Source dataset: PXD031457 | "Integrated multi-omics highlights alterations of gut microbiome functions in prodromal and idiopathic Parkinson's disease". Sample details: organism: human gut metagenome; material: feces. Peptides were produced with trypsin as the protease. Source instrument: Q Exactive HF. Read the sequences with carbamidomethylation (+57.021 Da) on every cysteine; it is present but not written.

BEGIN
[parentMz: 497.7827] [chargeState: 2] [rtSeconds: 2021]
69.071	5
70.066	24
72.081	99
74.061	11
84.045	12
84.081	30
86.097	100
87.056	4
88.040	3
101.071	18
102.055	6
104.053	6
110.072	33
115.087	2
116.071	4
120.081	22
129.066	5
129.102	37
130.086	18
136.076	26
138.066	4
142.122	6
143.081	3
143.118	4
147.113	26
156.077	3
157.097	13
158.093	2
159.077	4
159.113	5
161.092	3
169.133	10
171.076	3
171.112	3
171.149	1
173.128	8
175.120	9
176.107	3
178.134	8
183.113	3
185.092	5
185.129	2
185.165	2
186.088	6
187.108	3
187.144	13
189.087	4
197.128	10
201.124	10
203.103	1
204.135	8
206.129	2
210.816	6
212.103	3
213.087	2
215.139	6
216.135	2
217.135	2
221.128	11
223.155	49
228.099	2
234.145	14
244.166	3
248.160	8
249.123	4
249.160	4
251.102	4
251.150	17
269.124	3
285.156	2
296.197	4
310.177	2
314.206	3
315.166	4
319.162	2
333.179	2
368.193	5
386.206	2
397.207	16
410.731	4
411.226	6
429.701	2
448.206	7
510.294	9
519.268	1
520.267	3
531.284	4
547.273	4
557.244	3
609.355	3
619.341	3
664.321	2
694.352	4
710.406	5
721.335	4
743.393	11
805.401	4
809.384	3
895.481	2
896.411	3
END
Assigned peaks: 147.113 is y1 +K, 234.145 is y2 +S, 397.207 is y3 +Y, 510.294 is y4 +I, 609.355 is y5 +V, 710.406 is y6 +T, 895.481 is y8 +GQ, 157.097 is b2 +VG, 285.156 is b3 +Q, 386.206 is b4 +T, 130.086 is y1-NH3, 216.135 is y2-H2O, 410.731 is y7-H2O++, 411.226 is y7-NH3++, 368.193 is b4-H2O, 129.102 is a2, 158.093 is internal GQ-CO, 173.128 is internal TV-CO, 183.113 is internal TV-H2O, 186.088 is internal GQ, 201.124 is internal TV, 251.102 is internal YS, 296.197 is internal TVI-H2O, 314.206 is internal TVI, 72.081 is imm(V), 74.061 is imm(T), 84.045 is imm(Q-NH3), 84.081 is imm(K-NH3), 86.097 is imm(L/I), 101.071 is imm(Q), 136.076 is imm(Y)
Candidate sequences:
* VGQTVIYSK | 99%
Mods: none | Precursor mass error: +1.4 ppm | Cleavages seen: 8 of 8 | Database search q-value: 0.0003